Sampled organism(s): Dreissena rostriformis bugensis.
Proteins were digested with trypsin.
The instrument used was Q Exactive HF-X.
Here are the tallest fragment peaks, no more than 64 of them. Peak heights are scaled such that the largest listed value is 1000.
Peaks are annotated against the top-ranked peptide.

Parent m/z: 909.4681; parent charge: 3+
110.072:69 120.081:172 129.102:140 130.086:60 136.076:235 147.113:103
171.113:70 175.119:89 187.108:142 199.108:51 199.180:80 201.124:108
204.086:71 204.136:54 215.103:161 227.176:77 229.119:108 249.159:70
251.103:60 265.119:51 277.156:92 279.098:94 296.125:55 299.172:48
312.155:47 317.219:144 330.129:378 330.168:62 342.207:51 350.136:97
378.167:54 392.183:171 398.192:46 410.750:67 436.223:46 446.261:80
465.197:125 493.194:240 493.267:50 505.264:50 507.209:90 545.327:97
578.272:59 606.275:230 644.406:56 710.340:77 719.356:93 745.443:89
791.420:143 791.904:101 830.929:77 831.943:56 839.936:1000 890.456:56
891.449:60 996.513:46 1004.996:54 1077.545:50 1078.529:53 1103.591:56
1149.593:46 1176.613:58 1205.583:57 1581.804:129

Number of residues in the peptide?
Residue count: 25.

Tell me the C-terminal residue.
The residue is lysine (K).

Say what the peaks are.
147.113 -> y(1) +K, 317.219 -> y(3) +GL, 446.261 -> y(4) +E, 545.327 -> y(5) +V, 644.406 -> y(6) +V, 745.443 -> y(7) +T, 1581.804 -> y(15), 791.420 -> y(15)^2+, 839.936 -> y(16)^2+ +P, 890.456 -> y(17)^2+ +T, 215.103 -> b(2) +DV, 330.129 -> b(3) +D, 493.194 -> b(4) +Y, 606.275 -> b(5) +L, 719.356 -> b(6) +I, 1205.583 -> b(22)^2+, 129.102 -> y(1)-18, 130.086 -> y(1)-17, 830.929 -> y(16)-18^2+, 187.108 -> a(2), 465.197 -> a(4), 171.113 -> internal-GL, 199.108 -> internal-TP, 199.180 -> internal-LI-28, 201.124 -> internal-TV, 227.176 -> internal-LI, 229.119 -> internal-ID, 249.159 -> internal-YL-28, 251.103 -> internal-DY-28, 277.156 -> internal-YL, 279.098 -> internal-DY, 312.155 -> internal-IDT-18, 330.168 -> internal-IDT, 378.167 -> internal-VDY, 392.183 -> internal-DYL, 505.264 -> internal-DYLI, 110.072 -> H immonium, 136.076 -> Y immonium

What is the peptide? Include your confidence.
DVDYLIIDTPPGTSDEHITVVEGLK - 99%

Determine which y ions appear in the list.
y1, y3, y4, y5, y6, y7, y15, y16 and y17.

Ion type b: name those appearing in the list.
b2, b3, b4, b5, b6 and b22.